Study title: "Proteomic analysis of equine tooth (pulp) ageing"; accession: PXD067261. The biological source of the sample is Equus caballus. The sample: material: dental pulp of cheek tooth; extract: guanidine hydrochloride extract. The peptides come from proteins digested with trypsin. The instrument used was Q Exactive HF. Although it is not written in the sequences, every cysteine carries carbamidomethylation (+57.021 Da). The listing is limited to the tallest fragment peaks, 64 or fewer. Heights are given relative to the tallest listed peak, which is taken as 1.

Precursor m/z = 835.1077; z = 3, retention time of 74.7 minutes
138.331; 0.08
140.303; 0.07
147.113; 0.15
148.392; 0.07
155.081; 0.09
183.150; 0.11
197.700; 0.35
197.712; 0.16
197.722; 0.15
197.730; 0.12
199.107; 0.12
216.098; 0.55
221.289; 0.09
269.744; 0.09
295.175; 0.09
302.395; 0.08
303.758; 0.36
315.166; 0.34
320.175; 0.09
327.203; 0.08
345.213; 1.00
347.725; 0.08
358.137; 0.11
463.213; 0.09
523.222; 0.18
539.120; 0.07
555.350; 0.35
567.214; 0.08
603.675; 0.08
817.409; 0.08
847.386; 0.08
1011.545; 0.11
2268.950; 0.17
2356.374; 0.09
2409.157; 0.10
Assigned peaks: 147.113 y1 +K, 345.213 y3 +PT, 555.350 y5 +PI, 1011.545 y9, 216.098 b2 +TN, 315.166 b3 +V, 327.203 y3-H2O, 199.107 internal TP, 358.137 internal NQD, 523.222 internal PYFD
Hits:
#1 TNVLSAATPYFDLVNQDVPIPTK (prob. 90%)
Mods: none
Precursor mass error: +0.3 ppm
Intensity explained: 50%
Bond coverage: 6 of 22
Protein: DBH-like monooxygenase protein 1 (MOXD1, F6SBH2)
Precursor neutral mass: 2502.301 Da